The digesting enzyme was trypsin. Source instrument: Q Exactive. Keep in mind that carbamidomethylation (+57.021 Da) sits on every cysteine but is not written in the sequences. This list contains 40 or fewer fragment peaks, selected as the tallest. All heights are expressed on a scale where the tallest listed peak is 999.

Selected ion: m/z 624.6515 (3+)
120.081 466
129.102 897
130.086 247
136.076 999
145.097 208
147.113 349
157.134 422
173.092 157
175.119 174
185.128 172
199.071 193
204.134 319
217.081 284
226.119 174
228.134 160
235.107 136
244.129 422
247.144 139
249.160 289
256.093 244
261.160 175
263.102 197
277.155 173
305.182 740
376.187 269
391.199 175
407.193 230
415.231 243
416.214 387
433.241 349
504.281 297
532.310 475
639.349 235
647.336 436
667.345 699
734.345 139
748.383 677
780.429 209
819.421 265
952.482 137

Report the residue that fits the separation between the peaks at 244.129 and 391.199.
Delta = 147.070; match: phenylalanine (F) (residue mass 147.068).

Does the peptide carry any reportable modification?
No.

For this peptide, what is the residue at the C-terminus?
Lysine (K).

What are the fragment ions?
m/z 120.08: imm. F
m/z 129.10: y1-18
m/z 130.09: y1-17
m/z 136.08: imm. Y
m/z 145.10: internal-TA-28
m/z 147.11: y1
m/z 173.09: internal-TA
m/z 199.07: internal-DT-18
m/z 204.13: y2
m/z 217.08: internal-DT
m/z 226.12: b2-18
m/z 228.13: internal-VQ
m/z 235.11: internal-DF-28
m/z 244.13: b2
m/z 249.16: internal-LY-28
m/z 261.16: internal-FL
m/z 263.10: internal-DF
m/z 277.16: internal-LY
m/z 305.18: y3
m/z 376.19: internal-DFL
m/z 391.20: b3
m/z 415.23: y4-18
m/z 416.21: y4-17
m/z 433.24: y4
m/z 504.28: b4
m/z 532.31: y5
m/z 639.35: a5
m/z 647.34: y6
m/z 667.35: b5
m/z 748.38: y7
m/z 780.43: b6
m/z 819.42: y8
m/z 952.48: b8

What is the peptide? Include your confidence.
KDFLYIGDTATDVQTGK
Probability: 99%

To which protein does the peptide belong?
phosphoglycolate phosphatase (TDE_2716, Q73J60), residues 162 to 178.

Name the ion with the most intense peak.
At m/z 136.076: imm. Y, corresponding to the immonium ion of tyrosine.